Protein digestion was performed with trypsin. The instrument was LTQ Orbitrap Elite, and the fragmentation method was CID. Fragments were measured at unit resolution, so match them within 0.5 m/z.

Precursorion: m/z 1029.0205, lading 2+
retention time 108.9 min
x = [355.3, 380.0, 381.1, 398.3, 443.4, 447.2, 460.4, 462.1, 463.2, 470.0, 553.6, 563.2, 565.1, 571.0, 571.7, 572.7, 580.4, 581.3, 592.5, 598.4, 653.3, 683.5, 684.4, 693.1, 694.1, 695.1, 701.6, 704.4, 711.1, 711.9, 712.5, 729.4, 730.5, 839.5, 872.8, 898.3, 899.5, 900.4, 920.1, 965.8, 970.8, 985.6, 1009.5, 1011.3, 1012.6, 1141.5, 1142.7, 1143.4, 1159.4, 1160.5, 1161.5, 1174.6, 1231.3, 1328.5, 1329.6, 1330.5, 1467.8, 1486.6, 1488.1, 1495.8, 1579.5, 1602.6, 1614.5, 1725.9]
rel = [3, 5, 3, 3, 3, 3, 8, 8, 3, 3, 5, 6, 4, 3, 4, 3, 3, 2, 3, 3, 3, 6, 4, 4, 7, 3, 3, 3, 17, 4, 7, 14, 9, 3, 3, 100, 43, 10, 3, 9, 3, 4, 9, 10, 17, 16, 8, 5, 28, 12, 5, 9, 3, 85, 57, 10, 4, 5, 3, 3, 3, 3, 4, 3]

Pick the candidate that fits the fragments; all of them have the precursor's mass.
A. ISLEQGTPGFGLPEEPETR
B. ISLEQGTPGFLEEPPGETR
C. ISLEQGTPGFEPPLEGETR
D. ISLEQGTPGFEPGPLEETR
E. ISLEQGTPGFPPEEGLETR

Candidate C. Looking at matched b and y ions, we get 10 for A, 11 for B, 13 for C, 11 for D and 10 for E.

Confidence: 0.99
Ions assigned: 462.1 y4; 463.2 y4 isotope; 571.0 b5; 704.4 y6; 711.1 b7-H2O; 729.4 b7; 898.3 y8; 899.5 y8 isotope; 1009.5 y9-H2O; 1012.6 b10-H2O; 1141.5 b11-H2O; 1142.7 b11-H2O isotope; 1159.4 b11; 1160.5 b11 isotope; 1174.6 y10; 1328.5 y12; 1329.6 y12 isotope; 1486.6 y14